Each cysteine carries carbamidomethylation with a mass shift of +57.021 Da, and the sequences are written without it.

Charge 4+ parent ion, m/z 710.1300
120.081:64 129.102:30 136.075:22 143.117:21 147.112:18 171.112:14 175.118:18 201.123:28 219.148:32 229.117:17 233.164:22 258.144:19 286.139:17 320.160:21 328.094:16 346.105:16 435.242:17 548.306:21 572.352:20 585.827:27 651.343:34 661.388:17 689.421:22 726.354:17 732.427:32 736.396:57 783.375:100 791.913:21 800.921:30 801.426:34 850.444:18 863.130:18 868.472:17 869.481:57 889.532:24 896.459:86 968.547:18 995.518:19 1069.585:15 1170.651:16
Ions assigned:
147.112: y(1) +K
548.306: y(5)
661.388: y(6) +I
732.427: y(7) +A
869.481: y(8) +H
435.242: y(8)²⁺
968.547: y(9) +V
1069.585: y(10) +T
1170.651: y(11) +T
585.827: y(11)²⁺
651.343: y(12)²⁺ +M
736.396: y(14)²⁺ +GL
800.921: y(15)²⁺ +E
850.444: y(16)²⁺ +V
129.102: y(1)-H2O
258.144: y(2)-NH3
791.913: y(15)-H2O²⁺
219.148: b(4)-H2O²⁺
143.117: internal-GI-CO
171.112: internal-GI
201.123: internal-TV
229.117: internal-VE
286.139: internal-VEG
120.081: immonium F
801.426: y(15)²⁺ M+1
Assignment: [+43.0058]-AKVIHDNFGIVEGLMTTVHAITATQK
How sure: 90%
PTMs: carbamylation on the N-terminus; Monoisotopic mass: 2836.4905 Da; Bond coverage: 12 of 25; Protein match: Glyceraldehyde-3-phosphate dehydrogenase (GAPDH, P04406); Organism: Homo sapiens; Stretches of unproven order: A1-I10, G13-L14, T22-Q25

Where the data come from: This one is from Homo sapiens. Sample details: run type: fraction series; strain: HEK293; material: cells; dose: 1 mg peptide; fraction: 04. Fragmentation was done with HCD.